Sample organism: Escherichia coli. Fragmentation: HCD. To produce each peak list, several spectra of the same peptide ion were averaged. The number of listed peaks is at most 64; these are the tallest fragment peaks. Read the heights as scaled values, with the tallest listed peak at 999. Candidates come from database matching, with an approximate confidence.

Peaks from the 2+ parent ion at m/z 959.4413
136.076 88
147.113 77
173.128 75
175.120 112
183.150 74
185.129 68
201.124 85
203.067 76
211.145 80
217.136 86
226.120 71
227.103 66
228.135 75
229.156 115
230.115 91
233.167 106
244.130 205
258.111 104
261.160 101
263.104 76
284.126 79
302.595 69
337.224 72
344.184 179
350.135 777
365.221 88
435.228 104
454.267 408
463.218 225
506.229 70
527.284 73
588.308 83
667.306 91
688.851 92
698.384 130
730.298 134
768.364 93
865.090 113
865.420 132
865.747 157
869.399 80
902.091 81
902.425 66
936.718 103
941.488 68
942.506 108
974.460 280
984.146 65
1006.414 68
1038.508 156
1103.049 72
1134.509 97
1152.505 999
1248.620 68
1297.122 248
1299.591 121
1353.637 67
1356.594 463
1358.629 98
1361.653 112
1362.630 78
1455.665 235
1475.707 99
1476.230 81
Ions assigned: {"147.113": "y1", "203.067": "b2", "284.126": "int PGE", "350.135": "b3", "435.228": "a4", "463.218": "b4", "869.399": "y7", "1134.509": "y10-H2O", "1152.505": "y10", "1299.591": "y11", "1356.594": "y12", "1362.630": "b13-H2O", "1455.665": "y13"}
Likeliest peptide: SDFIVGFPGETTEDFEK
Probability correct: 99%
PTMs: none
Formula: C87H124N18O31
Monoisotopic mass: 1916.8680 Da
Share of listed intensity explained: 38%
Bond coverage: 8 of 16
From protein: tRNA-2-methylthio-N(6)-dimethylallyladenosine synthase (miaB, P0AEI1)
Taxon: Escherichia coli
Order not shown by the fragments: S1-D2, P8-E10, T11-E16